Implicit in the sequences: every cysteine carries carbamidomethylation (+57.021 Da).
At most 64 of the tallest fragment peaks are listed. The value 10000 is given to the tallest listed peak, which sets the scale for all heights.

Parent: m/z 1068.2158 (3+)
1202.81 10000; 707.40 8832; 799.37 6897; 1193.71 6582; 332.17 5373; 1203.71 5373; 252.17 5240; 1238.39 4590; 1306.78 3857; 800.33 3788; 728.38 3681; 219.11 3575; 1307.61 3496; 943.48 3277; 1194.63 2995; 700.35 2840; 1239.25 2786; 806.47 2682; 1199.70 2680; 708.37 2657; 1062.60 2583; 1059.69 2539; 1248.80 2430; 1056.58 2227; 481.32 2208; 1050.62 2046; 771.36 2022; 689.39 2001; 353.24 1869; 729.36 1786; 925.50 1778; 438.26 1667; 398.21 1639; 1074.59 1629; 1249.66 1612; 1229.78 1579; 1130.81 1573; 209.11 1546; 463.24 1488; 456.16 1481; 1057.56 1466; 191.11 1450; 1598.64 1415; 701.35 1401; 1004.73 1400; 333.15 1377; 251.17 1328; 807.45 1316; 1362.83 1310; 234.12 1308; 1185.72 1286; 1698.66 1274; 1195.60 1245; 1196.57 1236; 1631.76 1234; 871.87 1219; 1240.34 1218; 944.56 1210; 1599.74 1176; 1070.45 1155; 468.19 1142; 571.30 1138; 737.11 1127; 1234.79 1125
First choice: AFLMQHAPANDYLVTSHIHLHVPEGATPK[+8.0142], secure, 99%
Modified residues: a heavy SILAC label on K29
Formula: C139[13C]6H220N38[15N]2O40S
Monoisotopic mass: 3201.6273 Da
Precursor mass error: -0.5 ppm
Source protein: Lon protease homolog, mitochondrial (LONP1, P36776)
Residues: 823-851
Residues the ladder does not order: A1-F2, Q5-H6, P8-L13, T15-H17, P23-E24, G25-A26, P28-K29
Fragment assignments:
191.11,a2
219.11,b2
234.12,y2-H2O
252.17,y2
332.17,b3
353.24,y3
463.24,b4
481.32,y5
689.39,y7-H2O
700.35,a6
707.40,y7
708.37,y7 13C
728.38,b6
729.36,b6 13C
737.11,b13^2
771.36,a7
799.37,b7
800.33,b7 13C
806.47,y8
807.45,y8 13C
925.50,y9-H2O
943.48,y9
944.56,y9 13C
1056.58,y10
1057.56,y10 13C
1062.60,precursor-H2O^3
1130.81,b20^2
1193.71,y11
1194.63,y11 13C
1202.81,y22^2
1238.39,y23^2
1248.80,b22^2
1306.78,y12
1307.61,y12 13C
1631.76,y15

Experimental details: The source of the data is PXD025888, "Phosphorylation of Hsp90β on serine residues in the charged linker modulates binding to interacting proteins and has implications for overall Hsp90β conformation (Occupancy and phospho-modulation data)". The sample is from Homo sapiens. MS used: Orbitrap Fusion. Fragment tolerance: 0.5 m/z.